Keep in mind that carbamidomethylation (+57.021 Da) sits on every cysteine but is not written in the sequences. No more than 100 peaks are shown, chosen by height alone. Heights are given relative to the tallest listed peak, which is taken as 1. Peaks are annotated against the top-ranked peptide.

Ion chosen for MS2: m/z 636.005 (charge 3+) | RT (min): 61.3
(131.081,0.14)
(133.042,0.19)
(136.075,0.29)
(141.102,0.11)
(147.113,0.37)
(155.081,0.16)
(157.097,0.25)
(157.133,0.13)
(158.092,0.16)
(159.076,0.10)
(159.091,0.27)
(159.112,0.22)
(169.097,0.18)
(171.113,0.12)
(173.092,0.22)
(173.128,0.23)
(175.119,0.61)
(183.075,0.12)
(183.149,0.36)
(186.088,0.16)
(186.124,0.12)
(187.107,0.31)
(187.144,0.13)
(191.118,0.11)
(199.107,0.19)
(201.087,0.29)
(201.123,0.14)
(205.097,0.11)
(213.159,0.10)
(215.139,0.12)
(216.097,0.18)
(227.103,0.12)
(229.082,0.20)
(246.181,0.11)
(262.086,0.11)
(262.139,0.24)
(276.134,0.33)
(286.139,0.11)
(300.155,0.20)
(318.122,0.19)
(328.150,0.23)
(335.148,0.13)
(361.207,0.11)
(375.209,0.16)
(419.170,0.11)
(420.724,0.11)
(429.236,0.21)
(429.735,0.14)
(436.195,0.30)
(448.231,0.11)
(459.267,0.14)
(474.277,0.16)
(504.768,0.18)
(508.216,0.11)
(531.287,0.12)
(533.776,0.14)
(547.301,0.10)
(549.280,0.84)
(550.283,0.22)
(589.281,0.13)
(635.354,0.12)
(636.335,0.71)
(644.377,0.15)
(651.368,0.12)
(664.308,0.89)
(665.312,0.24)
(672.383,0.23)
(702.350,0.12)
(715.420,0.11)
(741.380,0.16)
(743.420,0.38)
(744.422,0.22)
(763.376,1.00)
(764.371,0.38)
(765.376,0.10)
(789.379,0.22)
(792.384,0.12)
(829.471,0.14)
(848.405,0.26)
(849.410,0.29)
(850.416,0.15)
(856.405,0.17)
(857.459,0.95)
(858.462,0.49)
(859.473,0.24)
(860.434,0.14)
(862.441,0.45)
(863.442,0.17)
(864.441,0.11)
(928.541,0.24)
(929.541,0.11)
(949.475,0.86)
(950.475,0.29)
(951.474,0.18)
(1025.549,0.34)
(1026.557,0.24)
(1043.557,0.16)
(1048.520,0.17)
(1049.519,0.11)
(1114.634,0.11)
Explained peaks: {"175.119": "y(1) +R", "335.148": "y(2) +C", "436.195": "y(3) +T", "549.280": "y(4) +L", "664.308": "y(5) +D", "763.376": "y(6) +V", "862.441": "y(7) +V", "949.475": "y(8) +S", "375.209": "b(3) +AFR", "474.277": "b(4) +V", "672.383": "b(6) +PT", "743.420": "b(7) +A", "857.459": "b(8) +N", "429.236": "b(8)++", "1043.557": "b(10) +VS", "158.092": "y(1)-NH3", "318.122": "y(2)-NH3", "419.170": "y(3)-NH3", "420.724": "b(8)-NH3++", "1025.549": "b(10)-H2O", "191.118": "a(2)", "715.420": "a(7)", "829.471": "a(8)", "155.081": "int. TA-H2O", "159.112": "int. VS-CO", "169.097": "int. VS-H2O", "171.113": "int. PT-CO", "173.092": "int. TA", "186.088": "int. AN", "187.107": "int. VS", "187.144": "int. LT-CO", "199.107": "int. PT", "215.139": "int. LT", "262.086": "int. TC", "133.042": "imm. C(cam)", "429.735": "b(8)++ iso1", "550.283": "y(4) iso1", "665.312": "y(5) iso1", "744.422": "b(7) iso1", "858.462": "b(8) iso1", "863.442": "y(7) iso1", "864.441": "y(7) iso2", "950.475": "y(8) iso1", "951.474": "y(8) iso2", "1026.557": "b(10)-H2O iso1"}
ID: AFRVPTANVSVVDLTCR via the M+1 peak
Assignment confidence: probable
Mods: only the fixed ones; Molecular formula: C82H137N25O25S; Bonds covered: 13 of 16; From protein: Glyceraldehyde-3-phosphate dehydrogenase (GAPDH, P04406); Location: 232-248; Species: Homo sapiens; Observed mass: 1904.993 Da (M+1 peak)

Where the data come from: The sample was sourced from Homo sapiens. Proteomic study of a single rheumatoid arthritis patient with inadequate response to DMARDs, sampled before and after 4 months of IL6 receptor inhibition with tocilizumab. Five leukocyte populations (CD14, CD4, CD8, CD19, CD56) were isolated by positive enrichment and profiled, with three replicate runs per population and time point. Conditions of this sample: clinical group: rheumatoid arthritis; material: CD8+ T cells; treatment: tocilizumab; time: 4 months; method: LC-MS/MS Q Exactive. Fragment ions were generated by HCD.